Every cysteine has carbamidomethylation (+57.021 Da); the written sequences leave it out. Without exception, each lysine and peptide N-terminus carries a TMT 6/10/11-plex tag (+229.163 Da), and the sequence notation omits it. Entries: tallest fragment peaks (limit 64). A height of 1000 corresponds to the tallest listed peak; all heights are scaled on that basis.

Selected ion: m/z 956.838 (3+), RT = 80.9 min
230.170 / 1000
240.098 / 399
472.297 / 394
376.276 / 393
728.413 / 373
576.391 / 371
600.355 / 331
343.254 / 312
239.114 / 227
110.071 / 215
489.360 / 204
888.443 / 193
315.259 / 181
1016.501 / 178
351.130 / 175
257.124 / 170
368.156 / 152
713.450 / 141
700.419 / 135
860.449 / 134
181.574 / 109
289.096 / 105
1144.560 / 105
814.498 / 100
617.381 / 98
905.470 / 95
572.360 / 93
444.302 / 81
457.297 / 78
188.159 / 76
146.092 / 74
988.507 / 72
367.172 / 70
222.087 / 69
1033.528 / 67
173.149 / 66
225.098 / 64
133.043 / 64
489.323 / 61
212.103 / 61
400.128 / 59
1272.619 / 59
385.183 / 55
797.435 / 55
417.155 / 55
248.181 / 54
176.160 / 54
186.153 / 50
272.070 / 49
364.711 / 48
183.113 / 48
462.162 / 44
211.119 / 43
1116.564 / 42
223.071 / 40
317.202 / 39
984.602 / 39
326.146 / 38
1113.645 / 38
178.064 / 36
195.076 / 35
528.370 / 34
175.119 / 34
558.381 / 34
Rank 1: LEQQCQQQQQQVEGLTHSLK
Estimated probability: 0.99
Lower-ranked matches: -
Mods: only the fixed ones | Formula: C115[13C]8H204N34[15N]2O40S | Monoisotopic mass: 2867.4965 Da | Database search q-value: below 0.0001 | From protein: Nuclear mitotic apparatus protein 1 (Numa1, E9Q7G0) | Location: 1128-1147 | Residues the ladder does not order: Q9-V12, G14-L15
Marked peaks:
230.170 / 1000 intact tag
240.098 / 399 n/a
472.297 / 394 b2
376.276 / 393 y1
728.413 / 373 b4
576.391 / 371 y3
600.355 / 331 b3
343.254 / 312 b1
239.114 / 227 internal TH
110.071 / 215 Imm-H
489.360 / 204 y2
888.443 / 193 b5
315.259 / 181 a1
1016.501 / 178 b6
351.130 / 175 n/a
257.124 / 170 internal QQ
368.156 / 152 n/a
713.450 / 141 y4
700.419 / 135 a4
860.449 / 134 a5
181.574 / 109 n/a
289.096 / 105 internal QC
1144.560 / 105 b7
814.498 / 100 y5
617.381 / 98 n/a
905.470 / 95 n/a
572.360 / 93 a3
444.302 / 81 a2
457.297 / 78 n/a
188.159 / 76 n/a
146.092 / 74 n/a
988.507 / 72 a6
367.172 / 70 n/a
222.087 / 69 n/a
1033.528 / 67 n/a
173.149 / 66 n/a
225.098 / 64 internal HS
133.043 / 64 Imm-C(cam)
489.323 / 61 n/a
212.103 / 61 n/a
400.128 / 59 n/a
1272.619 / 59 b8
385.183 / 55 internal QQQ
797.435 / 55 n/a
417.155 / 55 internal QQC
248.181 / 54 n/a
176.160 / 54 n/a
186.153 / 50 n/a
272.070 / 49 n/a
364.711 / 48 n/a
183.113 / 48 n/a
462.162 / 44 n/a
211.119 / 43 internal TH-CO
1116.564 / 42 a7
223.071 / 40 n/a
317.202 / 39 n/a
984.602 / 39 y7
326.146 / 38 internal THS
1113.645 / 38 y8
178.064 / 36 n/a
195.076 / 35 n/a
528.370 / 34 n/a
175.119 / 34 n/a
558.381 / 34 y3-H2O

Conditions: Organism: Mus musculus. The sample: strain: C57BL/6J background; material: hippocampus; time: postnatal day 20; extract: total proteome (phospho-enrichment flow-through), high-pH reversed-phase fraction; tmt mix: 5 control and 5 Ndr1/2 double knockout hippocampi; fraction: high-pH fraction 4. Proteins were digested with trypsin. Mass spectrometer: Orbitrap Eclipse. Fragmentation method: HCD.